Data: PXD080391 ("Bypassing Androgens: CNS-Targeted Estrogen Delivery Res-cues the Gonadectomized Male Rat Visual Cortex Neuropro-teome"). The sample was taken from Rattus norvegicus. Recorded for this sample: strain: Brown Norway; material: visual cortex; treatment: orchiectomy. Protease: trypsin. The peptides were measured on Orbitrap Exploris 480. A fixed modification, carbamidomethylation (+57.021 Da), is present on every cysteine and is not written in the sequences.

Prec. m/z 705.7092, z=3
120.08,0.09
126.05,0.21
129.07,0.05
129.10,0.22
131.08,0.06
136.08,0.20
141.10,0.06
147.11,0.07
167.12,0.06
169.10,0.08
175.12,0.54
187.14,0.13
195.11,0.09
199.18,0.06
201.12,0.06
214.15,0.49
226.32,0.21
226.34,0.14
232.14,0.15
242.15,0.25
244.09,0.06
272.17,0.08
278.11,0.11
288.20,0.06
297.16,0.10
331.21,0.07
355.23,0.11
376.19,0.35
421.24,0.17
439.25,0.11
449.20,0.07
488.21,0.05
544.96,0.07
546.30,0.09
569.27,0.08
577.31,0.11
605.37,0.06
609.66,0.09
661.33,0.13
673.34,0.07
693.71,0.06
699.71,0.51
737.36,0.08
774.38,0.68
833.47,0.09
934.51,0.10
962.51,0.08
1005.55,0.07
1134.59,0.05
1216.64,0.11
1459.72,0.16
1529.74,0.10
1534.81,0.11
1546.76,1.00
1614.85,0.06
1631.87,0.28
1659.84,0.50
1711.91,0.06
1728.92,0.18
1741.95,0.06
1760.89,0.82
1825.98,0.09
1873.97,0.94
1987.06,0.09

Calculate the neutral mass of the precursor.
2114.106 Da, from (m/z − 1.00728) × 3.

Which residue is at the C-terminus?
R (arginine).

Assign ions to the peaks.
y(1) +R: 175.12
y(4) +ENK: 546.30
y(5) +D: 661.33
y(10): 1216.64
y(11)++ +E: 673.34
y(12) +N: 1459.72
y(13) +S: 1546.76
y(14) +L: 1659.84
y(15) +T: 1760.89
y(16) +L: 1873.97
y(17) +L: 1987.06
b(2) +QL: 242.15
b(3) +L: 355.23
y(13)-NH3: 1529.74
b(4)-NH3: 439.25
a(2): 214.15
prec-H2O+++: 699.71
int(LS): 201.12
int(NE): 244.09

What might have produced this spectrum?
QLLTLSNELSQARDENKR
How sure: 99%
Other possibilities: none close
Further peaks fit a co-eluting peptide: SAPAQGGSAPAPPPPPTHTVQHEGFLLR (4+, m/z 705.12): y(2) 288.20, b(7) 569.27, y(5) 605.37, y(13) 1534.81, y(14) 1631.87, y(15) 1728.92, y(16) 1825.98